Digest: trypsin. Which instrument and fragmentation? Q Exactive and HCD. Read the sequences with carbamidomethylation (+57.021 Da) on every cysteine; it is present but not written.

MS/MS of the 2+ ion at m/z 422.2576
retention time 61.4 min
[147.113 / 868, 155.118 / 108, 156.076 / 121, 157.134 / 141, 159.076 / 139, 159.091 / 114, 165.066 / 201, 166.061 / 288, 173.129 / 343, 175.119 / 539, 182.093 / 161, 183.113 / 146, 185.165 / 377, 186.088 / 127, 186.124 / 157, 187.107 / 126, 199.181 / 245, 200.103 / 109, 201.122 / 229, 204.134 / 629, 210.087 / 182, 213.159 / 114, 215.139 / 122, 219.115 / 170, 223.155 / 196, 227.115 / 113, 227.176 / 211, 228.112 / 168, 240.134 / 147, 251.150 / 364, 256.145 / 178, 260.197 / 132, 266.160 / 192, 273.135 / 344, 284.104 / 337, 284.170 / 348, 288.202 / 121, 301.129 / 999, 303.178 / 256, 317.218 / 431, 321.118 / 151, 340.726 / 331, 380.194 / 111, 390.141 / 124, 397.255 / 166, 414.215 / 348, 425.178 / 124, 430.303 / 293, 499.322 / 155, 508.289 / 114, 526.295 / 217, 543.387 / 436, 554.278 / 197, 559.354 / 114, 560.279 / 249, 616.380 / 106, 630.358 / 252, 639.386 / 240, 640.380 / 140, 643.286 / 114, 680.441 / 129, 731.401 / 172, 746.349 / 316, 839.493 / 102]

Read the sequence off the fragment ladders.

The uncharged mass of the precursor at m/z 422.2576 (2+) is 842.501 Da.

Start at 19.018 (water plus a proton) and follow the y series from the C-terminus:
y1 147.113: +128.095 = K
y2 204.134: +57.021 = G
y3 317.218: +113.084 = L/I
y4 430.303: +113.085 = L/I
y5 543.387: +113.084 = L/I
y6 680.441: +137.054 = H
What remains between the final y ion and the whole peptide (MH+)? 163.07 = Y

b ladder, starting at 1.007 for a proton, read from the N-terminus:
b2 301.129: +300.122 = possibly H + Y, or N + W
b3 414.215: +113.086 = L/I
b5 640.380: +226.165 = tentatively L/I + L/I
What is left from the last b ion to MH+ less water: 185.12 = possibly G + K

The peptide YHILLGK is the match, with a theoretical mass of 842.501 Da. The steps do not tell L from I, so the letters chosen there are not shown by the ladders.

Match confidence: 99%
Peak annotations: 147.113 -> y1; 204.134 -> y2; 317.218 -> y3; 430.303 -> y4; 543.387 -> y5; 680.441 -> y6; 340.726 -> y6^2+; 301.129 -> b2; 414.215 -> b3; 640.380 -> b5; 186.124 -> y2-H2O; 187.107 -> y2-NH3; 273.135 -> a2